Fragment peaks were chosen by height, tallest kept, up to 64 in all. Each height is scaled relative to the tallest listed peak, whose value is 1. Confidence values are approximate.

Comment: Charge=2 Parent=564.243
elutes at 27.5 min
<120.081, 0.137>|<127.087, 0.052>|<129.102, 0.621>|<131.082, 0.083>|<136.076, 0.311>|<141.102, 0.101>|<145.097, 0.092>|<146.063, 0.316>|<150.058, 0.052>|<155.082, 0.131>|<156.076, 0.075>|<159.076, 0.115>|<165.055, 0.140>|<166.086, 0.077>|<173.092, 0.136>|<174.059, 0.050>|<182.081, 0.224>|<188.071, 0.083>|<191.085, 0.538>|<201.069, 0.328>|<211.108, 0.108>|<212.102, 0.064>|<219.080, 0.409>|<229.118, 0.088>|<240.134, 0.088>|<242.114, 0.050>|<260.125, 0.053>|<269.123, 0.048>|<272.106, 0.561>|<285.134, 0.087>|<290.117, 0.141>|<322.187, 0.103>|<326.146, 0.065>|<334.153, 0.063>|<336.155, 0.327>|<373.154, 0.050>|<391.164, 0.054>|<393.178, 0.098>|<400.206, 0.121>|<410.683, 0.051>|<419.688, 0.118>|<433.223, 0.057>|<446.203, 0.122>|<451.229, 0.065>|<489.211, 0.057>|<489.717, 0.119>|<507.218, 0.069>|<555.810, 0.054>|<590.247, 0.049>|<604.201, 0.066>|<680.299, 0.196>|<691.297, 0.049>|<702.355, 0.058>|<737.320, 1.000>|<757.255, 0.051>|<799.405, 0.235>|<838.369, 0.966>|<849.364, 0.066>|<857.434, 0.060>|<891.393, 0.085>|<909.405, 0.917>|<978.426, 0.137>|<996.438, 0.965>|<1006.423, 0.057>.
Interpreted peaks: 166.086 = y1 +F, 322.187 = y2 +R, 451.229 = y3 +E, 680.299 = y5 +DN, 737.320 = y6 +G, 838.369 = y7 +T, 419.688 = y7(2+), 909.405 = y8 +A, 996.438 = y9 +S, 219.080 = b2 +MS, 290.117 = b3 +A, 391.164 = b4 +T, 433.223 = y3-H2O, 410.683 = y7-H2O(2+), 891.393 = y8-H2O, 446.203 = y8-H2O(2+), 978.426 = y9-H2O, 489.717 = y9-H2O(2+), 201.069 = b2-H2O, 272.106 = b3-H2O, 373.154 = b4-H2O, 191.085 = a2, 131.082 = int SA-CO, 145.097 = int AT-CO, 155.082 = int AT-H2O, 159.076 = int SA, 173.092 = int AT, 242.114 = int SAT-H2O, 260.125 = int SAT, 120.081 = Imm-F
Best candidate: MSATGDNERF
Chance of being right: 0.99
Mods: none | Molecular formula: C45H70N14O18S | Theoretical neutral mass: 1126.4713 Da | Intensity explained: 66% | Cleavages seen: 8 of 9 | Organism: Homo sapiens | Order not shown by the fragments: D6-N7

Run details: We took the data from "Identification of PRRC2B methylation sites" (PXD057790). Derived from Homo sapiens. Recorded for this sample: strain: HEK 293T; extract: chymotrypsin digest. Enzyme used for proteolysis: chymotrypsin. Instrument = Q Exactive; fragmentation = HCD.